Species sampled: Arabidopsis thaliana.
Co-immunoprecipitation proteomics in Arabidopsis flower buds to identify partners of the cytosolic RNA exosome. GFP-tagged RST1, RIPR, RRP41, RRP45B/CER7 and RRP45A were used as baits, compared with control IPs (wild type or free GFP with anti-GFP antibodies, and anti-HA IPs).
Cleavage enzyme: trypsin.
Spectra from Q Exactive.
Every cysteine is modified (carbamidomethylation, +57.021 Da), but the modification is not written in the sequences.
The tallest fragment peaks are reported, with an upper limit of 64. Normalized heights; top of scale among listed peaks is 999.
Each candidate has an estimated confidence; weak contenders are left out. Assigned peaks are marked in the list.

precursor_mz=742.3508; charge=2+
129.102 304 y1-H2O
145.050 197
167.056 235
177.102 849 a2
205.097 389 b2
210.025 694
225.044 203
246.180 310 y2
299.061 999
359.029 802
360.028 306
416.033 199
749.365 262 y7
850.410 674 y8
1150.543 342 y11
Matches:
1. GFEDGKTTSGEEVK (confidence 90%)
Mods: none
Formula: C62H98N16O26
Matched intensity: 46%
Cleavages seen: 5 of 13
Observed mass: 1482.687 Da
Order not fixed by the main ion series: G1-F2, D4-K6, T8-E12, V13-K14